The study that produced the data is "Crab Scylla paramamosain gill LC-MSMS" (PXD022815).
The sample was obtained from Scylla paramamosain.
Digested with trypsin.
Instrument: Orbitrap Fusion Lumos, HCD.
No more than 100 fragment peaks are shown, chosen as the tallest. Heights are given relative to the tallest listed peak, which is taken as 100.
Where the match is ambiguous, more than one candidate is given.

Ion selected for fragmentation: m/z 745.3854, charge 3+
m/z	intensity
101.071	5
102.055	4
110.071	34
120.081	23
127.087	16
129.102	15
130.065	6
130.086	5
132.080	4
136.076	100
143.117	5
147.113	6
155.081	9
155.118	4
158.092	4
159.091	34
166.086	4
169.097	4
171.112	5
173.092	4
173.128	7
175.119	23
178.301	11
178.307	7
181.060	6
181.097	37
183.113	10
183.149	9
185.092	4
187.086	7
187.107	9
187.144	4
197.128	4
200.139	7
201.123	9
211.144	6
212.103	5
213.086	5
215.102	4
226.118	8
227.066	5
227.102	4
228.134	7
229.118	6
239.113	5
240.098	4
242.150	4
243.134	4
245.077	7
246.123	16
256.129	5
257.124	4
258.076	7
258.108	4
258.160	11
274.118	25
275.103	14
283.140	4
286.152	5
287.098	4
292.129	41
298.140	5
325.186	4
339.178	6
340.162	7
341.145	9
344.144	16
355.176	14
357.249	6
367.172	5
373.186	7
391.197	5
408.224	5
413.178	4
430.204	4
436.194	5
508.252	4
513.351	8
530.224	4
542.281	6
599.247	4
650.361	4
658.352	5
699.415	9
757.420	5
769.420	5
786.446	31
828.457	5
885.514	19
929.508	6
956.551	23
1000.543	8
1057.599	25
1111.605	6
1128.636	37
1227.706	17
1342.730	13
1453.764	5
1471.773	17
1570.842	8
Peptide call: YQVSWVEDVATAVSGERPIK (confidence 99%)
Chemical formula: C100H156N26O32
Precursor error: -1.6 ppm
Explained intensity: 60%
Bonds covered: 15 of 19
Precursor neutral mass: 2233.134 Da
Order not fixed by the main ion series: Y1-Q2, S4-W5, G15-E16, P18-I19
Ion assignments: 101.071 imm Q | 102.055 imm E | 129.102 y1-H2O | 130.086 y1-NH3 | 136.076 imm Y | 143.117 int. VA-CO | 147.113 y1 | 155.081 int. AT-H2O | 159.091 imm W | 169.097 int. VS-H2O | 171.112 int. VA | 173.092 int. AT | 183.149 int. PI-CO | 187.107 int. VS | 200.139 int. QV-CO | 201.123 int. VE-CO | 211.144 int. PI | 215.102 int. DV | 227.066 int. ED-H2O | 228.134 int. QV | 229.118 int. VE | 245.077 int. ED | 258.160 int. WV-CO | 274.118 b2-H2O | 275.103 b2-NH3 | 286.152 int. WV | 292.129 b2 | 344.144 int. VED | 357.249 y3 | 373.186 b3-H2O | 391.197 b3 | 430.204 int. SGER | 513.351 y4 | 530.224 int. WVED | 699.415 y6 | 769.420 y7-NH3 | 786.446 y7 | 885.514 y8 | 956.551 y9 | 1057.599 y10 | 1111.605 y11-NH3 | 1128.636 y11 | 1227.706 y12 | 1342.730 y13 | 1453.764 y14-H2O | 1471.773 y14 | 1570.842 y15